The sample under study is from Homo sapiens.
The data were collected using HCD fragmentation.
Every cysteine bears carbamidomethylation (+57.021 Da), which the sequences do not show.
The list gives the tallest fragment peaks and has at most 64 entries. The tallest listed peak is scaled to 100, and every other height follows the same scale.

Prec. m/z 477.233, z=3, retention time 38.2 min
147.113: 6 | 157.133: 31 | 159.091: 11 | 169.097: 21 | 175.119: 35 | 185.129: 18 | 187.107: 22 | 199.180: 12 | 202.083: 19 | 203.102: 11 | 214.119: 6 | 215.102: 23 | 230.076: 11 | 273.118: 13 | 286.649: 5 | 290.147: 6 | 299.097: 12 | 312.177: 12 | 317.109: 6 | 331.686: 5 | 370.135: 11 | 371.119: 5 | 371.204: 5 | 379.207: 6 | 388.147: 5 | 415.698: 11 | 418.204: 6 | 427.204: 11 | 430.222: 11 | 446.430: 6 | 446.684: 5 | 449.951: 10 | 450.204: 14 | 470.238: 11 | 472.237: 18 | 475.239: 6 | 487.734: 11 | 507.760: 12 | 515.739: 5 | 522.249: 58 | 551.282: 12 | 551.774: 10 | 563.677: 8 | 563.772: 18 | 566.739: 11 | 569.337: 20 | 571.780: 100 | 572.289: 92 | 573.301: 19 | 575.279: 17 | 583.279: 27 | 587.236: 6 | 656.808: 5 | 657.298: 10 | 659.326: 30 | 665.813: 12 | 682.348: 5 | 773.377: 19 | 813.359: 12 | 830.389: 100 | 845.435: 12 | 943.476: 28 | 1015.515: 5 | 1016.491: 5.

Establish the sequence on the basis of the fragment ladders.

Precursor at m/z 477.233 and 3+, hence neutral mass 1428.677 Da.

y series read C-terminus first; origin at water plus a proton (19.018):
y1 175.119: +156.101 = R
y2 312.177: +137.058 = H
y3 475.239: +163.062 = Y
y4 572.289: +97.050 = P
y5 659.326: +87.037 = S
y6 773.377: +114.051 = N
y7 830.389: +57.012 = G
y8 943.476: +113.087 = L/I
Interval from the last y ion to the full peptide (MH+): 486.21 = an unread stretch

Reading, N- to C-terminus: {486.21}LGNSPYHR (unresolved stretches are given as masses). Mass does not tell L from I, so L stands for either.

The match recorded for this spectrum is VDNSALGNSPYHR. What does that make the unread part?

486.21 = VDNSA (calculated 486.207)
Total: 1428.675 Da calculated, 1428.677 Da from the precursor.

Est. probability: 99%
Explained peaks:
y7	830.389
y4	572.289
y1	175.119
internal-AL-CO	157.133
y5	659.326
y8	943.476
b6-NH3	583.279
b2	215.102
a2	187.107
internal-NS	202.083
y6	773.377
internal-AL	185.129
y8++	472.237
internal-NSA	273.118
y9++	507.760
y12++	665.813
y10++	551.282
internal-DNS-H2O	299.097
y2	312.177
y7-NH3	813.359
internal-DN	230.076
y7++	415.698
y12-NH3++	657.298
internal-DNS	317.109
y3	475.239
y4++	286.649
internal-DNSA	388.147
y12-H2O++	656.808